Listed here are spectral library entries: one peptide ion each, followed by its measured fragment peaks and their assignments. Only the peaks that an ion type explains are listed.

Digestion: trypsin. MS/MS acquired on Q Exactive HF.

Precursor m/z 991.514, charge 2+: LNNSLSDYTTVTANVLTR
136.0756|7 [Imm-Y]  228.1336|22 [b2]
229.0931|7 [internal NN]  276.1664|9 [y2]
315.1653|7 [internal NSL]  342.1767|8 [b3]
389.2493|19 [y3]  401.2128|6 [a4]
411.1974|21 [b4-H2O]  412.1823|10 [b4-NH3]
429.2083|26 [b4]  514.2968|8 [a5]
524.2822|10 [b5-H2O]  542.2910|8 [b5]
602.3602|18 [y5]  673.3977|22 [y6]
744.3507|6 [b7]  774.4452|72 [y7]
873.5115|33 [y8]  974.5621|42 [y9]
1075.6067|69 [y10]  1238.6689|49 [y11]
1353.7004|38 [y12]  1422.7223|8 [y13-H2O]
1440.7294|100 [y13]  1553.8132|26 [y14]
1640.8376|9 [y15]  1641.8513|16 [y15 isotope]
Reliability: very high, 99%

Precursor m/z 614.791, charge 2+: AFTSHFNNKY
120.0810|63 [Imm-F]  136.0756|17 [Imm-Y]
182.0809|12 [y1]  191.1177|100 [a2]
219.1126|46 [b2]  225.0982|8 [internal SH]
243.1451|6 [internal NK]  302.1497|7 [b3-H2O]
308.1346|6 [internal TSH-H2O]  310.1758|16 [y2]
320.1602|12 [b3]  326.1459|9 [internal TSH]
389.1815|7 [b4-H2O]  407.1912|7 [b4]
411.6982|10 [y6++]  446.7005|8 [y7-NH3++]
455.2144|9 [y7++]  473.2148|7 [internal FTSH]
497.2247|11 [y8-NH3++]  505.7382|27 [y8++]
515.7424|10 [b9-NH3++]  516.2574|11 [a5]
526.2403|11 [b5-H2O]  538.2607|10 [y4]
544.2502|13 [b5]  570.7584|7 [y9-NH3++]
579.2705|10 [y9++]  605.7853|8 [parent-H2O++]
606.2786|32 [parent-NH3++]  663.3261|6 [a6]
668.3030|13 [y5-NH3]  673.3056|5 [b6-H2O]
685.3298|24 [y5]  691.3185|14 [b6]
787.3531|6 [b7-H2O]  805.3613|17 [b7]
822.3846|17 [y6]  892.3990|7 [y7-NH3]
902.3807|11 [b8-NH3]  909.4201|17 [y7]
919.4045|24 [b8]  993.4401|10 [y8-NH3]
1010.4674|30 [y8]
Reliability: very high, 99%

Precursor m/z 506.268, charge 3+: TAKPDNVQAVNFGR
120.0809|4 [Imm-F]  145.0970|14 [a2]
155.0813|5 [b2-H2O]  173.0918|15 [b2]
175.1190|7 [y1]  200.1392|4 [internal AK]
228.1341|6 [internal VQ]  232.1402|7 [y2]
247.1292|4 [y4++]  299.1708|4 [internal VQA]
327.1292|12 [internal PDN]  341.1823|5 [internal KPD]
362.1814|6 [y3-NH3]  363.6922|7 [b7++]
379.2091|11 [y3]  426.1975|6 [internal PDNV]
427.7214|5 [b8++]  455.2252|7 [internal KPDN]
476.2238|11 [y4-NH3]  493.2508|57 [y4]
554.2556|8 [internal PDNVQ]  592.3189|47 [y5]
608.8065|8 [y11++]  609.2990|8 [b6-H2O]
610.2861|8 [b6-NH3]  625.2942|4 [internal PDNVQA]
627.3090|45 [b6]  663.3563|100 [y6]
672.8542|7 [y12++]  708.3718|5 [y13++]
726.3755|17 [b7]  774.3888|15 [y7-NH3]
791.4147|37 [y7]  854.4354|4 [b8]
925.4722|6 [b9]
Reliability: very high, 99%

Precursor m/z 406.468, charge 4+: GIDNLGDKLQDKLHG
143.1178|100 [a2]  171.1127|12 [b2]
202.0820|9 [internal DN-CO]  213.0980|25 [y2]
230.0769|48 [internal DN]  244.1288|3 [internal DK]
251.1499|3 [internal LH]  326.1820|6 [y3]
340.6719|3 [y6-NH3++]  408.5622|5 [y11+++]
414.2352|5 [internal LGDK]  454.2766|7 [y4]
469.7740|17 [y8++]  484.9185|8 [y13+++]
494.2720|4 [internal DKLH]  518.2827|15 [y9-H2O++]
527.2869|9 [y9++]  546.7916|7 [y10-H2O++]
555.7981|80 [y10++]  569.3034|11 [y5]
612.3400|38 [y11++]  660.8489|6 [y12-NH3++]
669.3615|3 [y12++]  679.3513|3 [y6-H2O]
680.3353|8 [y6-NH3]  697.3610|11 [y6]
810.4453|14 [y7]
Reliability: very high, 99%

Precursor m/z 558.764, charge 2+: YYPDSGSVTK
129.1023|5 [y1-H2O]  130.0863|2 [y1-NH3]
136.0757|70 [Imm-Y]  147.1128|4 [y1]
185.0920|3 [internal PD-CO]  213.0869|5 [internal PD]
230.1497|2 [y2-H2O]  248.1600|5 [y2]
299.1388|77 [a2]  300.1186|2 [internal PDS]
327.1334|8 [b2]  347.2291|1 [y3]
357.1401|2 [internal PDSG]  386.6948|3 [y8-H2O++]
395.7004|66 [y8++]  434.2609|2 [y4]
444.1731|2 [internal PDSGS]  477.2313|3 [y9++]
491.2814|3 [y5]  543.2408|5 [internal PDSGSV]
578.3137|24 [y6]  675.3315|2 [y7-H2O]
693.3406|19 [y7]  772.3812|5 [y8-H2O]
790.3931|100 [y8]  953.4528|6 [y9]
Reliability: very high, 99%

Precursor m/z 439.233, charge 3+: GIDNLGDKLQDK
129.1023|10 [y1-H2O]  130.0863|5 [y1-NH3]
143.1178|100 [a2]  147.1127|7 [y1]
171.1127|13 [b2]  200.1392|6 [internal NL-CO]
202.0820|5 [internal DN-CO]  228.1339|2 [internal NL]
230.0770|45 [internal DN]  244.1290|3 [y2-H2O]
262.1395|13 [y2]  286.1393|3 [b3]
316.1920|2 [y5++]  343.1607|4 [internal IDN]
372.1876|4 [y3-H2O]  373.1714|5 [y3-NH3]
383.1555|3 [b4-NH3]  390.1978|8 [y3]
400.1829|1 [b4]  402.2160|7 [y7++]
414.2346|3 [internal LGDK]  458.7580|17 [y8++]
463.7495|2 [b9++]  485.2734|2 [y4-H2O]
503.2821|12 [y4]  507.2662|6 [y9-NH3++]
515.7796|15 [y9++]  564.2873|6 [y10-H2O++]
564.7807|17 [y10-NH3++]  573.2928|80 [y10++]
631.3766|11 [y5]  746.4027|6 [y6]
785.4136|3 [y7-H2O]  786.4043|3 [y7-NH3]
803.4246|46 [y7]  916.5086|13 [y8]
Reliability: very high, 99%